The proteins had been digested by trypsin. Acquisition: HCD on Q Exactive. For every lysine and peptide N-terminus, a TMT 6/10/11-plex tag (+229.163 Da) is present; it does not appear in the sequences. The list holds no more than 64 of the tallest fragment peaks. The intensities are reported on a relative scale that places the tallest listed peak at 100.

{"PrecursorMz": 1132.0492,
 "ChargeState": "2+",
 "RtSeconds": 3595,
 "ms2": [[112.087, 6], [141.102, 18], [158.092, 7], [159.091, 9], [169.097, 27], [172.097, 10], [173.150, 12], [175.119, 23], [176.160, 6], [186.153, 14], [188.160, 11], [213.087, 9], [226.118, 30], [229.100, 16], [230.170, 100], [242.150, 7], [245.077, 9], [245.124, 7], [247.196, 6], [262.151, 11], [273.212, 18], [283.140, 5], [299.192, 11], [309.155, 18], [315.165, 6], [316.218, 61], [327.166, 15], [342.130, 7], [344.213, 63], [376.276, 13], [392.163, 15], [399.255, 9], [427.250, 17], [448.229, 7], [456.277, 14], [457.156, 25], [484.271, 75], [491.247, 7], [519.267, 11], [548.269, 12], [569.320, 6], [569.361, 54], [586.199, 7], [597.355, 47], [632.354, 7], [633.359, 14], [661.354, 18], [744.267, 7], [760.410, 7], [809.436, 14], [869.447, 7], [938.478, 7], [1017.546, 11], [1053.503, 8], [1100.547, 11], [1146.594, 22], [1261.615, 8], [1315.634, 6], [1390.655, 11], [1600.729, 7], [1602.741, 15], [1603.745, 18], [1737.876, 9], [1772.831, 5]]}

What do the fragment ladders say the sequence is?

Precursor m/z = 1132.0492, charge = 2+, neutral mass = 2262.084 Da.

The y ladder begins at 19.018 (water plus a proton) and is read from the C-terminus:
y1 175.119: +156.101 = R
y2 262.151: +87.032 = S
y3 448.229: +186.078 = W
y4 519.267: +71.038 = A
y5 632.354: +113.087 = L/I
y6 760.410: +128.056 = Q
y 1017.546: +257.136 = possibly A + W, or R + T (order not shown)
y 1146.594: +129.048 = E
y 1261.615: +115.021 = D
y 1390.655: +129.040 = E
y 1602.741: +212.086 = possibly D + P (order not shown)
y 1772.831: +170.090 = possibly A + V, or G + L/I (order not shown)
Going from the last y ion to the whole peptide (MH+): 490.26 = possibly F + N, or M(+15.99) + N, after taking off the terminal +229.16 (order not shown)

We read the b series from the N-terminus, starting from a proton (1.007):
b1 344.213: +343.206 = N with the terminal +229.16
b2 491.247: +147.034 = M(+15.99)
b3 548.269: +57.022 = G
b4 661.354: +113.085 = L/I

Reading, N- to C-terminus: NM(ox)GL[212.086]EDE[257.136]QLAWSR (unresolved stretches are given as masses). Mass does not tell L from I, so L stands for either.

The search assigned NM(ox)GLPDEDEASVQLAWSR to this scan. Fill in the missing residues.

- PD: calculated 212.080, observed 212.086
- ASV: calculated 257.138, observed 257.136
Total: 2262.079 Da calculated, 2262.084 Da from the precursor.

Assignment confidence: 0.99
Annotated peaks:
Imm-R-NH3	112.087
y1-NH3	158.092
Imm-W	159.091
y1	175.119
intact tag	230.170
y2-NH3	245.124
y2	262.151
int. SVQ	315.165
a1	316.218
int. PDE	342.130
b1	344.213
b2-CH4SO	427.250
y3	448.229
int. PDED	457.156
b3-CH4SO	484.271
b2	491.247
y4	519.267
b3	548.269
int. PDEDE	586.199
b4-CH4SO	597.355
y5	632.354
a4	633.359
b4	661.354
y6	760.410
b6-CH4SO	809.436
b7-CH4SO	938.478
y9	1017.546
b8-CH4SO	1053.503
y10	1146.594
y11	1261.615
y12	1390.655
y14	1602.741
y14 iso1	1603.745
y16	1772.831